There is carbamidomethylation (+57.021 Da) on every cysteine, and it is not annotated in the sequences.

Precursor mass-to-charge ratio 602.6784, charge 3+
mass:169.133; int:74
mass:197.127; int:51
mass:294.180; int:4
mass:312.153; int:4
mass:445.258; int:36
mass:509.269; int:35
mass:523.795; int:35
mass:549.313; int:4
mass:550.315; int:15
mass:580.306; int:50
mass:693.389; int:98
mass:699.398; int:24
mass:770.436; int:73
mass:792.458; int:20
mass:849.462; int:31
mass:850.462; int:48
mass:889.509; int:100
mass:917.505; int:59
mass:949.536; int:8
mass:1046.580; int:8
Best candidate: KLTVAGEAFPVLAGSAFK
Confidence: probable, 90%
PTMs: none; Theoretical neutral mass: 1805.0087 Da; Cleavages seen: 8 of 17; Precursor neutral mass: 1805.013 Da
What each peak is: y(2) +FK 294.18 | y(5) +GSA 509.27 | y(6) +A 580.31 | y(7) +L 693.39 | y(8) +V 792.46 | y(9) +P 889.51 | y(9)++ 445.26 | b(7) 699.40 | b(8) +A 770.44 | b(9) +F 917.51 | internal PV-CO 169.13 | internal PV 197.13

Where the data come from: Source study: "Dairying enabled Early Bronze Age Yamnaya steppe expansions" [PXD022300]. The sample: organism: Homo sapiens; material: dental calculus (ancient). The enzyme used for digestion was trypsin. MS instrument: Q Exactive HF.